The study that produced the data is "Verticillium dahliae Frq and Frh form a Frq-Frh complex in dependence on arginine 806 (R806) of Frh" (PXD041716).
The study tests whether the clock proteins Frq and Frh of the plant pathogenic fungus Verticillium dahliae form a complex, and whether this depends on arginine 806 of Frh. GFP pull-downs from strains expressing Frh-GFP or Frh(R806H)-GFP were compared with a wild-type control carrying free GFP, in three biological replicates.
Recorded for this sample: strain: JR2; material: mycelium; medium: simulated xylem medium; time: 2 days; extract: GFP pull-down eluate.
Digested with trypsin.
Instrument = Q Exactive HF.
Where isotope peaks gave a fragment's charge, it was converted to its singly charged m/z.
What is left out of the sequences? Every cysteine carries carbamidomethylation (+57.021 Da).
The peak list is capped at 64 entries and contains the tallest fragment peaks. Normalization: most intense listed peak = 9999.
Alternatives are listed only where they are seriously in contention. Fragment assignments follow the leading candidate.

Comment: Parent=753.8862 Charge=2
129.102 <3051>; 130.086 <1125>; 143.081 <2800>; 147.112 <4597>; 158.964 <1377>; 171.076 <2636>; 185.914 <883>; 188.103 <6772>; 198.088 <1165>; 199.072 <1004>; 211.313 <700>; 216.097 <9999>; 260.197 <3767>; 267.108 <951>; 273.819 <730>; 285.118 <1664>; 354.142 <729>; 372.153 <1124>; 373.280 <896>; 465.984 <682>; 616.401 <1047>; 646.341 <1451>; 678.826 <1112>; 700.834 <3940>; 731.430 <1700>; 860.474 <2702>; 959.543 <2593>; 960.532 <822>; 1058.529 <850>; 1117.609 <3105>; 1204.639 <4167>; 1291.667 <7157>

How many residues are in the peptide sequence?
14 residues in total.

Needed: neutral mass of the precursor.
The value is 1505.758 Da, the product of (m/z − 1.00728) and 2.

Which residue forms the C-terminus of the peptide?
Lysine [K].

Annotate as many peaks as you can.
147.11 y1 +K, 260.20 y2 +L, 373.28 y3 +I, 616.40 y5 +KD, 731.43 y6 +D, 860.47 y7 +E, 959.54 y8 +V, 1117.61 y10 +GT, 1204.64 y11 +S, 1291.67 y12 +S, 646.34 y12^2, 216.10 b2 +NT, 129.10 y1-H2O, 130.09 y1-NH3, 198.09 b2-H2O, 199.07 b2-NH3, 285.12 b3-H2O, 372.15 b4-H2O, 188.10 a2

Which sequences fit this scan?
{"NTSSGTVEDKDILK": "99%"}

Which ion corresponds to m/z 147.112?
m/z 147.112, ion y1, the last residue (K), charge 1+.

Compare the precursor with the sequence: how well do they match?
The error is +0.4 ppm relative to the theoretical m/z of 753.8859.

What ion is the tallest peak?
The peak at m/z 216.097 belongs to b2, i.e. the first 2 residues (NT), charge 1+.

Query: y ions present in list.
y1, y2, y3, y5, y6, y7, y8, y10, y11 and y12.